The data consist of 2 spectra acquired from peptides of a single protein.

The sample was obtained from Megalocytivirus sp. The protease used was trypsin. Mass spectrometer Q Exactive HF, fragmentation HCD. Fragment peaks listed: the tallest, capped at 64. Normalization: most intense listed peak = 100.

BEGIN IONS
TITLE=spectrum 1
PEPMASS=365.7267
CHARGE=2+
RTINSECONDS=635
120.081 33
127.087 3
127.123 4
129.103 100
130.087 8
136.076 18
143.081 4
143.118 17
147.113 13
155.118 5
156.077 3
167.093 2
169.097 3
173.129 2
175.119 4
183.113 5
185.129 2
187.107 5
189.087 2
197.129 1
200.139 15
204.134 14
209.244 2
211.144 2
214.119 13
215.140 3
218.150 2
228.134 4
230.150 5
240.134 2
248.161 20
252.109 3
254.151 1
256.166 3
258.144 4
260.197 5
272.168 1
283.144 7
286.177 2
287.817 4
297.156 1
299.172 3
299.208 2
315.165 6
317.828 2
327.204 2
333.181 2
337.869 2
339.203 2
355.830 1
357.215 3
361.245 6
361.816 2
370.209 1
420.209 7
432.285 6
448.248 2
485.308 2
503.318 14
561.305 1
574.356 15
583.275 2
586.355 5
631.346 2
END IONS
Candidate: [Carbamidomethyl]-VAAALTK
Certainty: fairly high, 85%
Explained peaks: 129.103 (a1+), 248.161 (y2+), 574.356 (y6+), 200.139 (a2+), 503.318 (y5+), 147.113 (y1+), 214.119 (internal AAA), 130.087 (y1-NH3+), 361.245 (y3+), 432.285 (y4+), 230.150 (y2-H2O+), 143.081 (internal AA), 228.134 (b2+), 256.166 (internal AAL), 215.140 (internal LT), 357.215 (precursor-NH3++), 299.172 (b3+), 327.204 (internal AAAL), 185.129 (internal AL), 286.177 (internal ALT), 485.308 (y5-H2O+), 197.129 (internal LT-H2O), 370.209 (b4+)

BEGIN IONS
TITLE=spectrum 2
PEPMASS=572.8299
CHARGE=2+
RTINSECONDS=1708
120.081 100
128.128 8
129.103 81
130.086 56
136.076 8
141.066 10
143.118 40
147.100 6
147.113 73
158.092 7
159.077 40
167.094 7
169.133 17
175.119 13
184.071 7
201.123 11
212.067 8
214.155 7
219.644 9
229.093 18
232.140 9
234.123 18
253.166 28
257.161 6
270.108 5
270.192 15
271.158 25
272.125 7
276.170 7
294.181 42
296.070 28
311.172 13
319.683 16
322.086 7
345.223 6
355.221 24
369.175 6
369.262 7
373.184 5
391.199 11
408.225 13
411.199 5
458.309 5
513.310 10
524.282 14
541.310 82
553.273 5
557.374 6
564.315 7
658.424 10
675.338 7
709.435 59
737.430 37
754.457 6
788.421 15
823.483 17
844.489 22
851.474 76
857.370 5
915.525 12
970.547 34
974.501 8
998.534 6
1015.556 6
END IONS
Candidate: LRVD[Carbamidomethyl]PVNFK
Certainty: fairly high, 90%
Explained peaks: 120.081 (F immonium), 541.310 (b4+), 129.103 (y1-H2O+), 851.474 (b7+), 147.113 (y1+), 709.435 (a6+), 130.086 (y1-NH3+), 294.181 (y2+), 737.430 (b6+), 970.547 (a8+), 253.166 (b2-NH3+), 271.158 (b4++), 823.483 (a7+), 319.683 (b5++), 270.192 (b2+), 524.282 (b4-NH3+), 408.225 (y3+), 311.172 (b5-NH3++), 391.199 (y3-NH3+), 513.310 (a4+), 276.170 (y2-H2O+), 369.262 (b3+), 564.315 (precursor-NH3++), 272.125 (internal VD[Carbamidomethyl]), 998.534 (b8+), 369.175 (internal VD[Carbamidomethyl]P), 270.108 (internal D[Carbamidomethyl]P)

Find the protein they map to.
Hemoglobin subunit alpha (HBA, P01966, Bos taurus).

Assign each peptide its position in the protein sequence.
VAAALTK (63-69), LRVDPVNFK (92-100).

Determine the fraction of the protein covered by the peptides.
Residue count: 16 covered of 142 total (11%).